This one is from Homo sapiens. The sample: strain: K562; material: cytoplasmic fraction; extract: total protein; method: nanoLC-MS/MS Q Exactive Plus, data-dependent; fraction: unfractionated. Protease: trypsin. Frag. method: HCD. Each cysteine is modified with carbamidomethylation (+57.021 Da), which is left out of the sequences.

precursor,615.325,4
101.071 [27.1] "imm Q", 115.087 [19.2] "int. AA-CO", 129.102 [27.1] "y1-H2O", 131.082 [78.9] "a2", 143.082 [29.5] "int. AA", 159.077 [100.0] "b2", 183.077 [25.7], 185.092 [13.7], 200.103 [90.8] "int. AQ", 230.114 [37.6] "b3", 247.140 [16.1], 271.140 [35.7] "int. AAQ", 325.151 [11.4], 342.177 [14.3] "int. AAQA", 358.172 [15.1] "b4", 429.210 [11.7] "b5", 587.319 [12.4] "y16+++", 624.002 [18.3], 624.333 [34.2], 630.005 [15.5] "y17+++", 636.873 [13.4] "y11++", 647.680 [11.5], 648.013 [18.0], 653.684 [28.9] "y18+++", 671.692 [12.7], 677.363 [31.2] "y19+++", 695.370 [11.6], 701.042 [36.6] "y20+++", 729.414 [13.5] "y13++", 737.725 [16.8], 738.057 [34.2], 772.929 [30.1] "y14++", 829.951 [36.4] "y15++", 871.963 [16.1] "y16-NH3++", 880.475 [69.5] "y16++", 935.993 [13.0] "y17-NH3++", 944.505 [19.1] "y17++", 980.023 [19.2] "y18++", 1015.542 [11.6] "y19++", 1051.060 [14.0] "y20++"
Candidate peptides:
* SAAQAAAQTNSNAAGKQLRKESQK (90%)
Elemental formula: C99H172N36O37; Calculated mass: 2457.2684 Da; Intensity explained: 79%; Bond coverage: 11 of 23; Protein's organism: Homo sapiens; Precursor neutral mass: 2457.271 Da; Order not shown by the fragments: S1-A2, N12-A13, A14-K24